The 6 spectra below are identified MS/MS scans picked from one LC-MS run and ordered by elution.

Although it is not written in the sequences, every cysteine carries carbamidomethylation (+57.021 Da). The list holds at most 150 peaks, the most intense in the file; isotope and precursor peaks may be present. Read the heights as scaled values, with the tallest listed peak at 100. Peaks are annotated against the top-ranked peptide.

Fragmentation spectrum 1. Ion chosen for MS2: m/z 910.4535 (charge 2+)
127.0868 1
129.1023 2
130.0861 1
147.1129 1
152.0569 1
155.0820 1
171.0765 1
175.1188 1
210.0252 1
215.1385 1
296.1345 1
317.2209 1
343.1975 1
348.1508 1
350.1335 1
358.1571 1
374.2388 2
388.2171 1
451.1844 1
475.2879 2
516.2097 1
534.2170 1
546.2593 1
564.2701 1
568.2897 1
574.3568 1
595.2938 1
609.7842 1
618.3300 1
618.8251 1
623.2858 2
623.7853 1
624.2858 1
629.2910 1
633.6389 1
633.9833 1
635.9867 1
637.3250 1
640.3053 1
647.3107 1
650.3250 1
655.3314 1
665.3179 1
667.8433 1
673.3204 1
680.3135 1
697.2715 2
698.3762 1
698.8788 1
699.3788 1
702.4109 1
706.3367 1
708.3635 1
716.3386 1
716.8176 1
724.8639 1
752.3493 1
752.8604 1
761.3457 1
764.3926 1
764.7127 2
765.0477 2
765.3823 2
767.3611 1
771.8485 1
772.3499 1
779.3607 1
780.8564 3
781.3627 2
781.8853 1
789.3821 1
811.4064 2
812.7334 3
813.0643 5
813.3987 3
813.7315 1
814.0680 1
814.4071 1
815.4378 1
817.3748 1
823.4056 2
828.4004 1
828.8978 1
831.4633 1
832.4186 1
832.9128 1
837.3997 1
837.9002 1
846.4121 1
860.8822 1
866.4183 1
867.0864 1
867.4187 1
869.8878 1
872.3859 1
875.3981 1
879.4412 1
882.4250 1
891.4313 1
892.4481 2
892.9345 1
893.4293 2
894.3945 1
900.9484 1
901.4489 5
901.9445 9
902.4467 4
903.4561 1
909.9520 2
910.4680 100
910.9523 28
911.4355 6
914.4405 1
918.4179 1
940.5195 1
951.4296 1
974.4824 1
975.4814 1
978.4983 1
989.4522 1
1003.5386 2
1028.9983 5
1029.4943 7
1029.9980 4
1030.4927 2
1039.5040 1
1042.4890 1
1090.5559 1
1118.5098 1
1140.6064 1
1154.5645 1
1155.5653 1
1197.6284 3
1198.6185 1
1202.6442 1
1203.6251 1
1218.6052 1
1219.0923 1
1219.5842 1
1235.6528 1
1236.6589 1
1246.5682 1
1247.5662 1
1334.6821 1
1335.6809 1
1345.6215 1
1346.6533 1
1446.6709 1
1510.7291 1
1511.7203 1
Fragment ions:
| m/z | ion |
|---|---|
| 147.1129 | y1 |
| 317.2209 | y3 |
| 374.2388 | y4 |
| 475.2879 | y5 |
| 574.3568 | y6 |
| 702.4109 | y7 |
| 831.4633 | y8 |
| 1003.5386 | y10 |
| 1140.6064 | y11 |
| 1197.6284 | y12 |
| 1334.6821 | y13 |
| 667.8433 | y13++ |
| 724.8639 | y14++ |
| 781.8853 | y15++ |
| 832.4186 | y16++ |
| 623.2858 | b6 |
| 680.3135 | b7 |
| 817.3748 | b8 |
| 918.4179 | b9 |
| 989.4522 | b10 |
| 1118.5098 | b11 |
| 1246.5682 | b12 |
| 1345.6215 | b13 |
| 673.3204 | b13++ |
| 1446.6709 | b14 |
| 752.3493 | b15++ |
| 780.8564 | b16++ |
| 837.3997 | b17++ |
| 130.0861 | y1-NH3 |
| 823.4056 | y16-H2O++ |
| 771.8485 | b16-H2O++ |
| 772.3499 | b16-NH3++ |
| 828.4004 | b17-H2O++ |
| 129.1023 | a2 |
| 595.2938 | a6 |
| 901.4489 | p-H2O++ |
| 901.9445 | p-NH3++ |
| 296.1345 | int. GHT |
| 624.2858 | b6 iso1 |
| 781.3627 | b16++ iso1 |
| 828.8978 | b17-H2O++ iso1 |
| 832.9128 | y16++ iso1 |
| 837.9002 | b17++ iso1 |
| 902.4467 | p-NH3++ iso1 |
| 1247.5662 | b12 iso1 |
| 1335.6809 | y13 iso1 |
Candidates:
  VGTNNHGHTAEQVTGGIK [high, 99%]
Residues the ladder does not order: V1-G2

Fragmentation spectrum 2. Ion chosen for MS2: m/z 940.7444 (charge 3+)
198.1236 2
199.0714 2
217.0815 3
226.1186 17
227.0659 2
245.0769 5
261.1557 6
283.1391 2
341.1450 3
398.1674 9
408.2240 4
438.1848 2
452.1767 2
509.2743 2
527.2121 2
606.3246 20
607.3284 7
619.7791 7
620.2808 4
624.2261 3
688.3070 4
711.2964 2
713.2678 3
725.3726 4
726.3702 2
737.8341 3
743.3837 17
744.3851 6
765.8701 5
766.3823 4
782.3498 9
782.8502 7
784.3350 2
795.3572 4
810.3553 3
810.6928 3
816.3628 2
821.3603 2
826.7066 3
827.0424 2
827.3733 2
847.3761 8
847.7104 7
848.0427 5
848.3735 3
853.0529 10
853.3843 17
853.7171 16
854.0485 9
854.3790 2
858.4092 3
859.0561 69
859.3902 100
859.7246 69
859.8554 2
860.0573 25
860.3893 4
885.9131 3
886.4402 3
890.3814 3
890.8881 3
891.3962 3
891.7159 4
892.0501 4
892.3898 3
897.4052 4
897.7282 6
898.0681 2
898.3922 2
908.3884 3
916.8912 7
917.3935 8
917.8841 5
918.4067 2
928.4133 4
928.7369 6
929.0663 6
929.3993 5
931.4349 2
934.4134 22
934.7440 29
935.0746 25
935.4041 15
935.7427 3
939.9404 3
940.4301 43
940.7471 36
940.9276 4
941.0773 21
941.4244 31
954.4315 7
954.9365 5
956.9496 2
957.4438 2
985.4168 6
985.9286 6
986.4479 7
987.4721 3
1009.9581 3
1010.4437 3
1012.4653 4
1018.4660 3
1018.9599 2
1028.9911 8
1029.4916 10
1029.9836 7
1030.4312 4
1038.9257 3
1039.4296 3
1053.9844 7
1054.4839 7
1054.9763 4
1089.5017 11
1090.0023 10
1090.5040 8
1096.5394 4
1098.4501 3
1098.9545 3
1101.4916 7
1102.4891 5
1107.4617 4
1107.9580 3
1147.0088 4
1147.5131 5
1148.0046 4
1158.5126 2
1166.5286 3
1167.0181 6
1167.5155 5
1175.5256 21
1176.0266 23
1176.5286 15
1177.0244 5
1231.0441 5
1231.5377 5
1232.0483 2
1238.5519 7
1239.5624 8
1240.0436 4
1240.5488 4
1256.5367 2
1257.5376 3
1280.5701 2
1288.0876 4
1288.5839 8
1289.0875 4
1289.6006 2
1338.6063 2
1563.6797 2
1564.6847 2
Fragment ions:
| m/z | ion |
|---|---|
| 261.1557 | y2 |
| 408.2240 | y3 |
| 509.2743 | y4 |
| 606.3246 | y5 |
| 743.3837 | y6 |
| 858.4092 | y7 |
| 1101.4916 | y9 |
| 1238.5519 | y10 |
| 619.7791 | y10++ |
| 688.3070 | y11++ |
| 1563.6797 | y13 |
| 782.3498 | y13++ |
| 890.3814 | y15++ |
| 954.4315 | y16++ |
| 1018.4660 | y17++ |
| 1053.9844 | y18++ |
| 1089.5017 | y19++ |
| 1147.0088 | y20++ |
| 1175.5256 | y21++ |
| 1239.5624 | y22++ |
| 826.7066 | y22+++ |
| 1288.0876 | y23++ |
| 859.0561 | y23+++ |
| 897.4052 | y24+++ |
| 245.0769 | b2 |
| 527.2121 | b5 |
| 713.2678 | b7 |
| 1256.5367 | b12 |
| 859.8554 | b16++ |
| 917.3935 | b17++ |
| 1038.9257 | b19++ |
| 1107.4617 | b20++ |
| 725.3726 | y6-H2O |
| 1009.9581 | y17-NH3++ |
| 1166.5286 | y21-H2O++ |
| 1167.0181 | y21-NH3++ |
| 1231.0441 | y22-NH3++ |
| 227.0659 | b2-H2O |
| 452.1767 | b4-H2O |
| 624.2261 | b6-H2O |
| 908.3884 | b17-H2O++ |
| 1030.4312 | b19-NH3++ |
| 1098.4501 | b20-H2O++ |
| 217.0815 | a2 |
| 934.4134 | p-H2O+++ |
| 198.1236 | int. PQ-CO |
| 226.1186 | int. PQ |
| 283.1391 | int. PQG |
| 341.1450 | int. DPQ |
| 398.1674 | int. DPQG |
| 607.3284 | y5 iso1 |
| 620.2808 | y10++ iso1 |
| 726.3702 | y6-H2O iso1 |
| 744.3851 | y6 iso1 |
| 782.8502 | y13++ iso1 |
| 827.0424 | y22+++ iso1 |
| 827.3733 | y22+++ iso2 |
| 859.3902 | y23+++ iso1 |
| 859.7246 | y23+++ iso2 |
| 860.0573 | y23+++ iso3 |
| 890.8881 | y15++ iso1 |
| 891.3962 | y15++ iso2 |
| 934.7440 | p-H2O+++ iso1 |
| 935.0746 | p-H2O+++ iso2 |
| 935.4041 | p-H2O+++ iso3 |
| 954.9365 | y16++ iso1 |
| 1018.9599 | y17++ iso1 |
| 1039.4296 | b19++ iso1 |
| 1054.4839 | y18++ iso1 |
| 1054.9763 | y18++ iso2 |
| 1090.0023 | y19++ iso1 |
| 1090.5040 | y19++ iso2 |
| 1098.9545 | b20-H2O++ iso1 |
| 1102.4891 | y9 iso1 |
| 1107.9580 | b20++ iso1 |
| 1147.5131 | y20++ iso1 |
| 1148.0046 | y20++ iso2 |
| 1167.5155 | y21-NH3++ iso1 |
| 1176.0266 | y21++ iso1 |
| 1176.5286 | y21++ iso2 |
| 1177.0244 | y21++ iso3 |
| 1231.5377 | y22-NH3++ iso1 |
| 1232.0483 | y22-NH3++ iso2 |
| 1257.5376 | b12 iso1 |
| 1288.5839 | y23++ iso1 |
| 1289.0875 | y23++ iso2 |
| 1564.6847 | y13 iso1 |
Candidates:
  EDPQGDAAQKTDTSHHDQDHPTFNK via the M+1 peak [fairly high, 90%]
Residues the ladder does not order: T11-D12, T13-S14, N24-K25

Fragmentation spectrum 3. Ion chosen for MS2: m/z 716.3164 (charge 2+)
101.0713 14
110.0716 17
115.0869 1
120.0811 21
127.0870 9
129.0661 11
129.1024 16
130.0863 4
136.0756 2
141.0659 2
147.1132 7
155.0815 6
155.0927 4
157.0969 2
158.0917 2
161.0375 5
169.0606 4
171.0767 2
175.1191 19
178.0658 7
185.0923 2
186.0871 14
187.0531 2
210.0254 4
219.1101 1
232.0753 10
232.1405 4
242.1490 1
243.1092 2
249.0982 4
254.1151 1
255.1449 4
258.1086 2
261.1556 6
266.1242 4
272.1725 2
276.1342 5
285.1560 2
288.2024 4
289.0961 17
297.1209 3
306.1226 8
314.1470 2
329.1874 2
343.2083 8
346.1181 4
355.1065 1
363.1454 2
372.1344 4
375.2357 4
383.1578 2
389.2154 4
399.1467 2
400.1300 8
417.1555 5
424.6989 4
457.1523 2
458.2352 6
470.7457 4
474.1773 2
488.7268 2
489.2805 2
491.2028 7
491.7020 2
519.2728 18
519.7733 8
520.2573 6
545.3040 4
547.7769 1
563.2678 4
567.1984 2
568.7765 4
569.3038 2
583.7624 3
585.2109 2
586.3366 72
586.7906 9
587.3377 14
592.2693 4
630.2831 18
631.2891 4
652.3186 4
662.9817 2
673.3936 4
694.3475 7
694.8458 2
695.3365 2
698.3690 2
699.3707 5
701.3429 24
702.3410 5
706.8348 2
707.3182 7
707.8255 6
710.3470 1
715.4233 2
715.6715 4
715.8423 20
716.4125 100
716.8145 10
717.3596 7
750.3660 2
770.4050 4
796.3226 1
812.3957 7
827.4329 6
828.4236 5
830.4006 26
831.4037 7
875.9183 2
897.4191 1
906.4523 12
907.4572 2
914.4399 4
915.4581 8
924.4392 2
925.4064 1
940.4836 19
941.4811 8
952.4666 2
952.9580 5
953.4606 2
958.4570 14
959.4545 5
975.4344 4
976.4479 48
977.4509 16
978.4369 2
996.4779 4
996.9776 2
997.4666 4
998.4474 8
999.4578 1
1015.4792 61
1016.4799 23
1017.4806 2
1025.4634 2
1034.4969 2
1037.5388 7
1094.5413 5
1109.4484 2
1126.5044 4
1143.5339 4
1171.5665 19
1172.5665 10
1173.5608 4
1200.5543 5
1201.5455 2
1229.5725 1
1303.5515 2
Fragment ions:
| m/z | ion |
|---|---|
| 175.1191 | y1 |
| 288.2024 | y2 |
| 375.2357 | y3 |
| 489.2805 | y4 |
| 586.3366 | y5 |
| 830.4006 | y7 |
| 958.4570 | y8 |
| 1015.4792 | y9 |
| 1143.5339 | y10 |
| 1200.5543 | y11 |
| 232.0753 | b2 |
| 289.0961 | b3 |
| 417.1555 | b4 |
| 474.1773 | b5 |
| 158.0917 | y1-NH3 |
| 569.3038 | y5-NH3 |
| 812.3957 | y7-H2O |
| 997.4666 | y9-H2O |
| 998.4474 | y9-NH3 |
| 1126.5044 | y10-NH3 |
| 563.2678 | y10-H2O++ |
| 592.2693 | y11-NH3++ |
| 399.1467 | b4-H2O |
| 400.1300 | b4-NH3 |
| 457.1523 | b5-NH3 |
| 585.2109 | b6-NH3 |
| 707.3182 | p-H2O++ |
| 243.1092 | int. GQG |
| 314.1470 | int. QGQ |
| 346.1181 | int. CGQ |
| 101.0713 | imm(Q) |
| 587.3377 | y5 iso1 |
| 707.8255 | p-H2O++ iso1 |
| 831.4037 | y7 iso1 |
| 959.4545 | y8 iso1 |
| 999.4578 | y9-NH3 iso1 |
| 1016.4799 | y9 iso1 |
| 1017.4806 | y9 iso2 |
Candidates:
  ACGQGQEDPNSLR [high, 99%]
Residues the ladder does not order: A1-C2, E7-D8

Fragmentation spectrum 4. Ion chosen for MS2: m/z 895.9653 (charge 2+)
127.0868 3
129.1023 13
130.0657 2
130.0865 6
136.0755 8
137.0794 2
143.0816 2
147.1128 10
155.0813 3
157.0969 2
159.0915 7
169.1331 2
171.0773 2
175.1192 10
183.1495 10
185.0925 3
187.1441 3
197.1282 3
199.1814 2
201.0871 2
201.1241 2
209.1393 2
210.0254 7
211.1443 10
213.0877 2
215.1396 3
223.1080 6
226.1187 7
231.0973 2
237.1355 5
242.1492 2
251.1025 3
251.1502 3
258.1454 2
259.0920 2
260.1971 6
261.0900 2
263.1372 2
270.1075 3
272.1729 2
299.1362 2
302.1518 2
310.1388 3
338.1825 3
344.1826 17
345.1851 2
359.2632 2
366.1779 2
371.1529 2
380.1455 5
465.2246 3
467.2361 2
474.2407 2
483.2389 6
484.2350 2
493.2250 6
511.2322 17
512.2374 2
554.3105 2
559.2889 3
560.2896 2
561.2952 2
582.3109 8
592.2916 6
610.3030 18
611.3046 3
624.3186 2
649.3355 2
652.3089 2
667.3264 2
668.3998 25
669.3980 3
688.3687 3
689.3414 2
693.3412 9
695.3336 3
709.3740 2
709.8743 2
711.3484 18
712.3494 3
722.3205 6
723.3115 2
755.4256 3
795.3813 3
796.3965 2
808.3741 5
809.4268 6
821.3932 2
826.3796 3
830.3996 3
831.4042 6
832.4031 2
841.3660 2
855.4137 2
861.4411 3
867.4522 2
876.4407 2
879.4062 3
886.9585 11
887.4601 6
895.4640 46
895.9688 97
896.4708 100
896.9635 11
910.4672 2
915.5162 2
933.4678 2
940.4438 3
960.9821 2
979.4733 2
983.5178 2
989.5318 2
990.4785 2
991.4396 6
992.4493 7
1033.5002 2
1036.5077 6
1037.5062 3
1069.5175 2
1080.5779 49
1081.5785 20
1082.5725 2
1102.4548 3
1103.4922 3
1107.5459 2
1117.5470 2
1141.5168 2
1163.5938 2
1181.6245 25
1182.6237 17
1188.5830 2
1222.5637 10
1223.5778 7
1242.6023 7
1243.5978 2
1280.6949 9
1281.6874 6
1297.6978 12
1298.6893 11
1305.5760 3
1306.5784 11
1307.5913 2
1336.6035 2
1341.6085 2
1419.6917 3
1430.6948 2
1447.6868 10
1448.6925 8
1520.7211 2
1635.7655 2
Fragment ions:
| m/z | ion |
|---|---|
| 147.1128 | y1 |
| 260.1971 | y2 |
| 359.2632 | y3 |
| 668.3998 | y6 |
| 755.4256 | y7 |
| 983.5178 | y9 |
| 1080.5779 | y10 |
| 1181.6245 | y11 |
| 1280.6949 | y12 |
| 709.3740 | y13++ |
| 261.0900 | b2 |
| 511.2322 | b4 |
| 610.3030 | b5 |
| 711.3484 | b6 |
| 1036.5077 | b9 |
| 129.1023 | y1-H2O |
| 130.0865 | y1-NH3 |
| 582.3109 | y11-H2O++ |
| 493.2250 | b4-H2O |
| 592.2916 | b5-H2O |
| 693.3412 | b6-H2O |
| 483.2389 | a4 |
| 886.9585 | p-H2O++ |
| 895.9688 | p++ |
| 157.0969 | int. SP-CO |
| 185.0925 | int. SP |
| 201.1241 | int. VT |
| 209.1393 | int. HV-CO |
| 213.0877 | int. PD |
| 237.1355 | int. HV |
| 251.1502 | int. LH |
| 310.1388 | int. PPD |
| 338.1825 | int. HVT |
| 512.2374 | b4 iso1 |
| 611.3046 | b5 iso1 |
| 669.3980 | y6 iso1 |
| 709.8743 | y13++ iso1 |
| 712.3494 | b6 iso1 |
| 887.4601 | p-H2O++ iso1 |
| 896.4708 | p++ iso1 |
| 1037.5062 | b9 iso1 |
| 1081.5785 | y10 iso1 |
| 1082.5725 | y10 iso2 |
| 1182.6237 | y11 iso1 |
| 1281.6874 | y12 iso1 |
Candidates:
  EMLHVTPPMSPPDVLK [high, 99%]
Residues the ladder does not order: E1-M2, P8-M9, P11-D13

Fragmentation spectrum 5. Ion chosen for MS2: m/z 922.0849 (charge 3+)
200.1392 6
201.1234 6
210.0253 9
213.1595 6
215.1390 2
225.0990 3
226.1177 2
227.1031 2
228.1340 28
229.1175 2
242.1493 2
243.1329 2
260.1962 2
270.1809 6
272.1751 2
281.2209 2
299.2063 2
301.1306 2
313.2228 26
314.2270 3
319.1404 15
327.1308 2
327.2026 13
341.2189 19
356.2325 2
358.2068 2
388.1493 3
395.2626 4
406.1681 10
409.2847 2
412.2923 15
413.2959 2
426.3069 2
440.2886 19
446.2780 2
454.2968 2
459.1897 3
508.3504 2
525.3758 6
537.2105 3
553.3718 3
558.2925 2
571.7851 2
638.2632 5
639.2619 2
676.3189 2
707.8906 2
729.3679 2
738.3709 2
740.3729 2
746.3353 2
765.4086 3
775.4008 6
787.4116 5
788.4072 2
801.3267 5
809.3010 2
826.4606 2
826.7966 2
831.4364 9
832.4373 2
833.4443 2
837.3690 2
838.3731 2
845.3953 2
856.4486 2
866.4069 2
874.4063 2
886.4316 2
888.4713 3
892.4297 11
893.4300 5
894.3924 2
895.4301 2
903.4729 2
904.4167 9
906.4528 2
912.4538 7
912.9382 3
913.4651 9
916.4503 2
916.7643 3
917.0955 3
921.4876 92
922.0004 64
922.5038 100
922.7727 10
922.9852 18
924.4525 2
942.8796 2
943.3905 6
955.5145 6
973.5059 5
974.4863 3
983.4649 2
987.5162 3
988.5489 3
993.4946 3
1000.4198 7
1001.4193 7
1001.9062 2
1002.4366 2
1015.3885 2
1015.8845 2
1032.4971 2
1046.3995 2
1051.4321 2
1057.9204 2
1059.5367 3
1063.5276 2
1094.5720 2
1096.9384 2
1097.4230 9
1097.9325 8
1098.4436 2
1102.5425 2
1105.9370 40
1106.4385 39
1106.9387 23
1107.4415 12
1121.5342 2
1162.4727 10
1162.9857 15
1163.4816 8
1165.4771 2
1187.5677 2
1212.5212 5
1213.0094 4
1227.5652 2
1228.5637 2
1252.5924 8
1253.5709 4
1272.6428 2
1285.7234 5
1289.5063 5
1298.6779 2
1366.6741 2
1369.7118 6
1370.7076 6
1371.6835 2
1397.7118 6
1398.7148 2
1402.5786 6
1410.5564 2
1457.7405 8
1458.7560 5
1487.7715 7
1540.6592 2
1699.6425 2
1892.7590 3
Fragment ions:
| m/z | ion |
|---|---|
| 319.1404 | y2 |
| 406.1681 | y3 |
| 537.2105 | y4 |
| 638.2632 | y5 |
| 801.3267 | y6 |
| 1046.3995 | y8 |
| 1289.5063 | y10 |
| 1402.5786 | y11 |
| 1699.6425 | y13 |
| 942.8796 | y15++ |
| 1105.9370 | y18++ |
| 1162.4727 | y19++ |
| 228.1340 | b3 |
| 341.2189 | b4 |
| 440.2886 | b5 |
| 553.3718 | b6 |
| 916.4503 | b17++ |
| 301.1306 | y2-H2O |
| 1096.9384 | y18-H2O++ |
| 1097.4230 | y18-NH3++ |
| 1457.7405 | b14-NH3 |
| 729.3679 | b14-NH3++ |
| 200.1392 | a3 |
| 313.2228 | a4 |
| 412.2923 | a5 |
| 525.3758 | a6 |
| 270.1809 | int. GIV |
| 327.1308 | int. PND |
| 327.2026 | int. GGIV |
| 314.2270 | a4 iso1 |
| 413.2959 | a5 iso1 |
| 639.2619 | y5 iso1 |
| 1097.9325 | y18-NH3++ iso1 |
| 1098.4436 | y18-NH3++ iso2 |
| 1106.4385 | y18++ iso1 |
| 1106.9387 | y18++ iso2 |
| 1107.4415 | y18++ iso3 |
| 1458.7560 | b14-NH3 iso1 |
Candidates:
  LGGIVLPNDGQCHLENNMYTMSHY via the M+1 peak [fairly high, 90%]
Residues the ladder does not order: L1-G3, P7-D9, G10-Q11, C12-H13, E15-N16, H23-Y24

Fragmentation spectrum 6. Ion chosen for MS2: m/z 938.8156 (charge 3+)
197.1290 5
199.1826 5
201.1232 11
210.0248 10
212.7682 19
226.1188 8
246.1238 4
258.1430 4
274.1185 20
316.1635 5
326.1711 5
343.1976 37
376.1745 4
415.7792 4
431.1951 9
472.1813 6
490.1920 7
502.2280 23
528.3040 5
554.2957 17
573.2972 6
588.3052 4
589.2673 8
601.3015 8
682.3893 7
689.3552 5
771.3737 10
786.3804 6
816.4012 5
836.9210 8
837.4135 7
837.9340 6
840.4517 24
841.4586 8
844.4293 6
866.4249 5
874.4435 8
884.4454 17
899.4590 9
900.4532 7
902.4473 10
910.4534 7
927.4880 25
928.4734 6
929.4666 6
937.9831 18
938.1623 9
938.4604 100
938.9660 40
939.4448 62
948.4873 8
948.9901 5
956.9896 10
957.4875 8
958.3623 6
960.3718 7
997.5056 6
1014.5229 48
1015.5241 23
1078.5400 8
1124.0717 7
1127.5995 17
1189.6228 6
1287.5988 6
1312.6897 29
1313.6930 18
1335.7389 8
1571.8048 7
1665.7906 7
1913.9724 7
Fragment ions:
| m/z | ion |
|---|---|
| 343.1976 | y3 |
| 554.2957 | y5 |
| 682.3893 | y6 |
| 840.4517 | y8 |
| 927.4880 | y9 |
| 1014.5229 | y10 |
| 1127.5995 | y11 |
| 1312.6897 | y13 |
| 956.9896 | y19++ |
| 274.1185 | b2 |
| 490.1920 | b4 |
| 589.2673 | b5 |
| 326.1711 | y3-NH3 |
| 910.4534 | y9-NH3 |
| 997.5056 | y10-NH3 |
| 899.4590 | y18-H2O++ |
| 948.4873 | y19-NH3++ |
| 472.1813 | b4-H2O |
| 771.3737 | b7-H2O |
| 884.4454 | b8-H2O |
| 246.1238 | a2 |
| 201.1232 | int. SL |
| 226.1188 | int. PQ |
| 316.1635 | int. PAF |
| 431.1951 | int. PAFD |
| 502.2280 | int. WTDV |
| 601.3015 | int. PAFDAV |
| 841.4586 | y8 iso1 |
| 948.9901 | y19-NH3++ iso1 |
| 957.4875 | y19++ iso1 |
| 1015.5241 | y10 iso1 |
| 1313.6930 | y13 iso1 |
Candidates:
  SWTDVSLLPAFDAVGQLSSGTKPNPQV [fairly high, 90%]
Residues the ladder does not order: S1-W2, T3-D4, S6-L8, P9-V14, G15-Q16, G20-T21, P23-N24, P25-V27

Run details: The biological material was derived from Homo sapiens. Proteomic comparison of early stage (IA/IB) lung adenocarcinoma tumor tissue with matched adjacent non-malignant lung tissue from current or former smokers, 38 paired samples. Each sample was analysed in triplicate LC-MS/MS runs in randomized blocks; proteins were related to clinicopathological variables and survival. Experimental condition: material: lung tissue; clinical group: lung adenocarcinoma tumor; method: nanoLC-MS/MS, Q Exactive Plus, data-dependent, label-free. Method used for fragmentation: HCD.